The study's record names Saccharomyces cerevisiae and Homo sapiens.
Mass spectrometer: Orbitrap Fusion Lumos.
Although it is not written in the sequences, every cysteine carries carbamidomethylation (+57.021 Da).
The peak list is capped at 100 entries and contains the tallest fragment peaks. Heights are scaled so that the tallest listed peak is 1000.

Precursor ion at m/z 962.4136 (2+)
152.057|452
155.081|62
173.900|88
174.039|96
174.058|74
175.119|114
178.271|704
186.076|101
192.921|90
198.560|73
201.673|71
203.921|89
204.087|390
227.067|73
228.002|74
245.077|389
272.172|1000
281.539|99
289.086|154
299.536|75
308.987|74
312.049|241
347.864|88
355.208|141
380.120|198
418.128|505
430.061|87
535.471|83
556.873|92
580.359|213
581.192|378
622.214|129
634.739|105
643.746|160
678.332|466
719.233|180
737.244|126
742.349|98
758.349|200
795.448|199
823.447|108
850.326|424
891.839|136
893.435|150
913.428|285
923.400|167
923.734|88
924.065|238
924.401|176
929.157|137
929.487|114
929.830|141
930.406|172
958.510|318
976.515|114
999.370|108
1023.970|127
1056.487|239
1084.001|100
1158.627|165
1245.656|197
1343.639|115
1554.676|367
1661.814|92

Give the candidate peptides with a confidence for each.
- [+42.0106]-MDEYSSIYSQPKT[+79.9663]PR | confident, 99%

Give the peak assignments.
272.172 y2, 418.128 b3, 678.332 y5, 850.326 b7-H2O, 245.077 int. DE, 581.192 b4, 1554.676 b13-H3PO4, 958.510 y8-H3PO4, 913.428 parent-H3PO4++, 1056.487 y8, 580.359 y5-H3PO4, 795.448 y7-H3PO4, 1245.656 y11-H3PO4, 1158.627 y10-H3PO4, 289.086 b2, 355.208 y3-H3PO4, 737.244 b6-H2O, 1343.639 y11, 175.119 y1, 174.058 b1, 227.067 int. DE-H2O

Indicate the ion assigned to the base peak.
What appears at m/z 272.172 is y2, namely the last 2 residues (PR), charge 1+.

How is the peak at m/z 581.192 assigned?
m/z 581.192 is identified as b4, representing the first 4 residues (MDEY), charge 1+.